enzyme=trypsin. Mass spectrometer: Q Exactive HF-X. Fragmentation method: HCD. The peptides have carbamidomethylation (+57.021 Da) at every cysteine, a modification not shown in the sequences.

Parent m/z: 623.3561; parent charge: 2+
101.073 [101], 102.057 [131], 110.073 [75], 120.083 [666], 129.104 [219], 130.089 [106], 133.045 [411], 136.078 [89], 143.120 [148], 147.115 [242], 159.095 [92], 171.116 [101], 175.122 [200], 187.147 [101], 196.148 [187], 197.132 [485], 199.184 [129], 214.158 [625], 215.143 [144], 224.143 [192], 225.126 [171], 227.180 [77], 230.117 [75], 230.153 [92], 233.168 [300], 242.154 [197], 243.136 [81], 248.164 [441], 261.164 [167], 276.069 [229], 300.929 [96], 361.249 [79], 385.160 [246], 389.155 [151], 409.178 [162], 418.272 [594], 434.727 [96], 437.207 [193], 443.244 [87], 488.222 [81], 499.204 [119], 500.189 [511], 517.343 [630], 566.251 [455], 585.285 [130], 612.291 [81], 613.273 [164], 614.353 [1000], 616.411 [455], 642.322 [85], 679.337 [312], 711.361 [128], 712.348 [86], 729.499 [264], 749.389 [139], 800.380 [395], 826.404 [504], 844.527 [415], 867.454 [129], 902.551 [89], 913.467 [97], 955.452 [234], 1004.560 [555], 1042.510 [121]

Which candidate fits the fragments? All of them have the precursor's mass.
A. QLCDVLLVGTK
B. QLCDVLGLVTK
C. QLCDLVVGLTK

Select C (QLCDLVVGLTK).

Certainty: very strong
Peak labels: {"y1": 147.115, "y2": 248.164, "y3": 361.249, "y4": 418.272, "y5": 517.343, "y6": 616.411, "y7": 729.499, "y8": 844.527, "y9": 1004.560, "b2": 242.154, "y1-H2O": 129.104, "y1-NH3": 130.089, "y2-H2O": 230.153, "b2-H2O": 224.143, "b2-NH3": 225.126, "b3-NH3": 385.160, "b4-H2O": 499.204, "b4-NH3": 500.189, "b5-H2O": 612.291, "b5-NH3": 613.273, "b6-H2O": 711.361, "b6-NH3": 712.348, "b8-H2O": 867.454, "a1": 101.073, "a2": 214.158, "precursor-H2O^2+": 614.353, "internal-GL-CO": 143.120, "internal-GL": 171.116, "internal-LT-CO": 187.147, "internal-LT-H2O": 197.132, "internal-LT": 215.143, "internal-CD": 276.069, "internal-LCD": 389.155, "internal-CDLV": 488.222, "Imm-C(cam)": 133.045}